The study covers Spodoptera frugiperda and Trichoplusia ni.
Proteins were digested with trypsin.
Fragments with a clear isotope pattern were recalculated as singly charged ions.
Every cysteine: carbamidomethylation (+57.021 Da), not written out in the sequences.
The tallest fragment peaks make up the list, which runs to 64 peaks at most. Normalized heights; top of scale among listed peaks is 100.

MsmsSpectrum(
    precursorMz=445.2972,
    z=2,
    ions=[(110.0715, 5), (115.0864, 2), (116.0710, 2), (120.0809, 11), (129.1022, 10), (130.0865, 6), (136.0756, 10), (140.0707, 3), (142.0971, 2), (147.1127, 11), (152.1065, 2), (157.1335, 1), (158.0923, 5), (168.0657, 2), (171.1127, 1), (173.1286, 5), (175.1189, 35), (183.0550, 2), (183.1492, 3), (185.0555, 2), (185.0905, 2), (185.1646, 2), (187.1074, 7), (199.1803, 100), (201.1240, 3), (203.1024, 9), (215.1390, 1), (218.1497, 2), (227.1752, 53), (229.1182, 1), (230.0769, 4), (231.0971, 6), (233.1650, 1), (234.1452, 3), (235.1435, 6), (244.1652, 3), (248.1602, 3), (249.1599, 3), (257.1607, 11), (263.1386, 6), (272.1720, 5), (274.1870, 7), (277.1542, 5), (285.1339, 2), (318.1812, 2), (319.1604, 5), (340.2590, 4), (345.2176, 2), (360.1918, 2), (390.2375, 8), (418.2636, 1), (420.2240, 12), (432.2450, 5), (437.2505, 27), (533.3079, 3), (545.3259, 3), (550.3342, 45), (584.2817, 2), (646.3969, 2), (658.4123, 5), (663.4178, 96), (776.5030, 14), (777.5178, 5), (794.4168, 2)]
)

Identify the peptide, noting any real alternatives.
#1 LLLLYVR: 0.90
#2 ILLLYVR: 0.05

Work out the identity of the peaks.
175.12 -> y1, 274.19 -> y2, 437.25 -> y3, 550.33 -> y4, 663.42 -> y5, 776.50 -> y6, 227.18 -> b2, 340.26 -> b3, 158.09 -> y1-NH3, 257.16 -> y2-NH3, 420.22 -> y3-NH3, 533.31 -> y4-NH3, 646.40 -> y5-NH3, 199.18 -> a2, 235.14 -> internal YV-CO, 249.16 -> internal LY-CO, 263.14 -> internal YV, 277.15 -> internal LY, 390.24 -> internal LLY, 136.08 -> imm Y